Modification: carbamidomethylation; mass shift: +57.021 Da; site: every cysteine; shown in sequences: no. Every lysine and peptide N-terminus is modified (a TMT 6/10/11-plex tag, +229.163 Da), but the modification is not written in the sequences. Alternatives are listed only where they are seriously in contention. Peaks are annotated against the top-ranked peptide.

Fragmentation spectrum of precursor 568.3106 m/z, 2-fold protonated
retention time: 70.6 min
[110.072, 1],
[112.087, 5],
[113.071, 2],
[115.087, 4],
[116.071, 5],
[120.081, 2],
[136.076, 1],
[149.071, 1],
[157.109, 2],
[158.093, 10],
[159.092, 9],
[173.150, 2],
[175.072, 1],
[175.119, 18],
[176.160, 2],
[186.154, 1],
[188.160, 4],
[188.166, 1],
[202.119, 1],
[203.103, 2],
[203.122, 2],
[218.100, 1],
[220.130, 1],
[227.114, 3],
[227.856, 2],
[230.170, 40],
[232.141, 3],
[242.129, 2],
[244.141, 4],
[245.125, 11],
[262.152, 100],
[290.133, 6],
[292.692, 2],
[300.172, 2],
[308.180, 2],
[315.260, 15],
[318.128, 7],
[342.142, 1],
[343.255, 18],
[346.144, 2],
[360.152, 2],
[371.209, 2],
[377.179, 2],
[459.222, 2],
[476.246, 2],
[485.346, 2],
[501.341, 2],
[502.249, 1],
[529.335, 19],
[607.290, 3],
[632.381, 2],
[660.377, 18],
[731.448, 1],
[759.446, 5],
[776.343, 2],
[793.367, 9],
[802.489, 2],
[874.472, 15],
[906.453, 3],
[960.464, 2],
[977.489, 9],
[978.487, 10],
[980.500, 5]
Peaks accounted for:
262.152 → y2
230.170 → cleaved tag
529.335 → b2
175.119 → y1
343.255 → b1
660.377 → b3
315.260 → a1
874.472 → b5
245.125 → y2-NH3
158.093 → y1-NH3
159.092 → W immonium
793.367 → y6
318.128 → internal WM
290.133 → internal WM-CO
759.446 → b4
112.087 → R-NH3 immonium
244.141 → y2-H2O
607.290 → y5
501.341 → a2
632.381 → a3
377.179 → y3
459.222 → y4-NH3
360.152 → y3-NH3
157.109 → y1-H2O
476.246 → y4
346.144 → internal MVD
776.343 → y6-NH3
731.448 → a4
Best hit: IWMVDSR
Posterior probability: 0.99
Formula: C48[13C]4H83N12[15N]O13S
Calculated mass: 1134.6059 Da
Share of listed intensity explained: 79%
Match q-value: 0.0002
Stretches of unproven order: none

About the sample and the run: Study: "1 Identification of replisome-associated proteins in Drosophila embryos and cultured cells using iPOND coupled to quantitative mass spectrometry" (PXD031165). The sample under study is from Drosophila melanogaster. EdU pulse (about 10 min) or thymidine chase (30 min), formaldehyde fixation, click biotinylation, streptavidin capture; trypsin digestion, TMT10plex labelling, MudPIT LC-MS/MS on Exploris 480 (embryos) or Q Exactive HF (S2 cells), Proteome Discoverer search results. Sample details: extract: iPOND streptavidin pull-down of EdU-labelled nascent chromatin; multiplexed conditions: EdU pulse and thymidine chase replicates. The protease used was trypsin. Fragmentation by HCD.